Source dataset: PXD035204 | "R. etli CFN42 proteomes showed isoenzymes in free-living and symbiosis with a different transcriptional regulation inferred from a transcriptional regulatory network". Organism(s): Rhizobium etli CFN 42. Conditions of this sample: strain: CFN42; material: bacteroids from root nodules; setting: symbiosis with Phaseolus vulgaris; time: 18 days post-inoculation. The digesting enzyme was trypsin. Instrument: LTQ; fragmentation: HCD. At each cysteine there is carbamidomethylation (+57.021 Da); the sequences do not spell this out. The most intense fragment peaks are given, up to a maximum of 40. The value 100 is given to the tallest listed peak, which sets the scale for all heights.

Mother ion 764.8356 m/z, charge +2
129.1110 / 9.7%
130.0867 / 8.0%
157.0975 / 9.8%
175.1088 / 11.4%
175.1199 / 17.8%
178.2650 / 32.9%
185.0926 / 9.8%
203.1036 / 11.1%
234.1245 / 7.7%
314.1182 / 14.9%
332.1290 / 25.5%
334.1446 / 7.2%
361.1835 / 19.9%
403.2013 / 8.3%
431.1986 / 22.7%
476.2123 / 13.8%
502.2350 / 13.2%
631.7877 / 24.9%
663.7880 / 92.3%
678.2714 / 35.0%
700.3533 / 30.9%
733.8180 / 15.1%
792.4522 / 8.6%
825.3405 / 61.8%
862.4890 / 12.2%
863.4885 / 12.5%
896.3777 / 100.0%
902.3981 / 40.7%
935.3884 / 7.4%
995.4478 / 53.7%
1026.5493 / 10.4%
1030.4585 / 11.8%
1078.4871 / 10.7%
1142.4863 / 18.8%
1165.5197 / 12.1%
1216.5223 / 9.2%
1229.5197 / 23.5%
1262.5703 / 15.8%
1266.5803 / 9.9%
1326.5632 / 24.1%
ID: TTPSM[Oxidation]VAFSDDGER [99%]
Precursor error: +3.6 ppm
Share of listed intensity explained: 72%
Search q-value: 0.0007
From protein: Chaperone protein DnaK (dnaK, Q2KDW6)
Residues: 35-48
Protein's organism: Rhizobium etli
Peak labels:
896.3777 → y8
663.7880 → y12++
825.3405 → y7
995.4478 → y9
678.2714 → y6
332.1290 → int(PSM[Oxidation])
631.7877 → y12-CH4SO++
1326.5632 → y12
1229.5197 → y11
431.1986 → int(PSM[Oxidation]V)
361.1835 → y3
1142.4863 → y10
175.1199 → y1
1262.5703 → y12-CH4SO
314.1182 → int(PSM[Oxidation]-H2O)
476.2123 → y4
502.2350 → int(PSM[Oxidation]VA)
1165.5197 → y11-CH4SO
175.1088 → a2
203.1036 → b2
1078.4871 → y10-CH4SO
185.0926 → b2-H2O
334.1446 → int(SM[Oxidation]V)